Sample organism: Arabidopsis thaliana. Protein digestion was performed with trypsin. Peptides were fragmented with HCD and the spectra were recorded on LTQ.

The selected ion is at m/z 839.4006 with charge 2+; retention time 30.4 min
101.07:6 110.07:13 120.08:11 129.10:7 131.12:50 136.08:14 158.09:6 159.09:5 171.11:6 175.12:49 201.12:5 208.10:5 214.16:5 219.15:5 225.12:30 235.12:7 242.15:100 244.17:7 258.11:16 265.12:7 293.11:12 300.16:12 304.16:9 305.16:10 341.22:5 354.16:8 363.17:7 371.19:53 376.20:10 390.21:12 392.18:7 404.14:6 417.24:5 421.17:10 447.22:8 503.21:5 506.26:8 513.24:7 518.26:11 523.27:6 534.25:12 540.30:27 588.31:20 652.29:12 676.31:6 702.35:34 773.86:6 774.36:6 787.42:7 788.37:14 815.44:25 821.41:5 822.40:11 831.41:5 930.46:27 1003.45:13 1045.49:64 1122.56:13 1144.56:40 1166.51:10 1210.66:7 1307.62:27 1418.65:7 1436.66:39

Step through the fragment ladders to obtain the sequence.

The precursor sits at m/z 839.4006 with charge 2+, so the neutral mass is 1676.787 Da.

The y-ion series, read from the C-terminus, with a start of 19.018 (water plus a proton):
y1 175.12: +156.10 = R
y2 304.16: +129.04 = E
y3 417.24: +113.08 = L/I
y5 588.31: +171.07 = maybe G + N; order not shown
y6 702.35: +114.04 = N
y7 815.44: +113.09 = L/I
y8 930.46: +115.02 = D
y9 1045.49: +115.03 = D
y10 1144.56: +99.07 = V
y11 1307.62: +163.06 = Y
y12 1436.66: +129.04 = E
From the last y ion up to MH+: 241.13 = maybe L/I + Q; order not shown

b series from the N-terminal end, starting value H+ (1.007):
b2 242.15: +241.14 = maybe L/I + Q; order not shown
b3 371.19: +129.04 = E
b4 534.25: +163.06 = Y

These singly charged ions give only part of the sequence: (241.14 Da)EYVDDLN(171.07 Da)LER. L = Leu or Ile.

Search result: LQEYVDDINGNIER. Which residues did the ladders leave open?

LQ weighs 241.143, for the gap of 241.14.
GN weighs 171.064, for the gap of 171.07.
Peptide mass: 1676.801 Da (calculated).

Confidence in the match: 90%
Ion assignments: 175.12 = y1+ | 304.16 = y2+ | 417.24 = y3+ | 588.31 = y5+ | 702.35 = y6+ | 815.44 = y7+ | 930.46 = y8+ | 1045.49 = y9+ | 1144.56 = y10+ | 1307.62 = y11+ | 1436.66 = y12+ | 242.15 = b2+ | 371.19 = b3+ | 534.25 = b4+ | 158.09 = y1-NH3+ | 1418.65 = y12-H2O+ | 773.86 = y13-H2O++ | 225.12 = b2-NH3+ | 354.16 = b3-NH3+ | 214.16 = a2+ | 506.26 = a4+ | 258.11 = internal-QE | 265.12 = internal-EY-CO | 293.11 = internal-EY | 392.18 = internal-EYV | 421.17 = internal-QEY | 101.07 = Imm-Q | 136.08 = Imm-Y | 774.36 = y13-H2O++ iso1